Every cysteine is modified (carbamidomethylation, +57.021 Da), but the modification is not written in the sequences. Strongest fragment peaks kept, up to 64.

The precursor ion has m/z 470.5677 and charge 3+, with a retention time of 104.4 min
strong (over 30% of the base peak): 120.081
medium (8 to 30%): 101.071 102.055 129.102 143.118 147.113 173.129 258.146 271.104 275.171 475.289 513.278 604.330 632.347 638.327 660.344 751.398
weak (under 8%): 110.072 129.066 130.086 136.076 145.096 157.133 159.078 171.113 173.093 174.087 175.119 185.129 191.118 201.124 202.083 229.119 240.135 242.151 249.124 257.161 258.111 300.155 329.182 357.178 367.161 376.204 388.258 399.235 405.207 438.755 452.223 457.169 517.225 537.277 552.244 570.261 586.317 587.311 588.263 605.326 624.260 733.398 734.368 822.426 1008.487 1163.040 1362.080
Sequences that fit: {"NSSIDAAFQ(+0.98)SLQK": 0.99}
Monoisotopic mass: 1408.6834 Da; Mass error: -1.5 ppm; Backbone bonds with an ion: 9 of 12; Protein: ATP synthase subunit 5, mitochondrial (ATP5, P09457); Position in protein: 47-59; Protein's organism: Saccharomyces cerevisiae; Neutral mass: 1408.681 Da
Assignments: y_1 = 147.113 | y_2 = 275.171 | y_3 = 388.258 | y_4 = 475.289 | y_5 = 604.330 | y_6 = 751.398 | y_6^2+ = 376.204 | y_7 = 822.426 | b_2 = 202.083 | b_5 = 517.225 | b_6 = 588.263 | y_1-H2O = 129.102 | y_1-NH3 = 130.086 | y_2-H2O = 257.161 | y_2-NH3 = 258.146 | y_5-H2O = 586.317 | y_5-NH3 = 587.311 | y_6-NH3 = 734.368 | b_3-H2O = 271.104 | a_2 = 174.087 | SI-CO internal = 173.129 | SI internal = 201.124 | ID internal = 229.119 | LQ internal = 242.151 | DAA internal = 258.111 | IDA internal = 300.155 | SLQ internal = 329.182 | imm. Q = 101.071 | imm. F = 120.081

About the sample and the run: This sample is of Saccharomyces cerevisiae origin. Digestion of the proteins employed trypsin. Instrument | Orbitrap Exploris 480.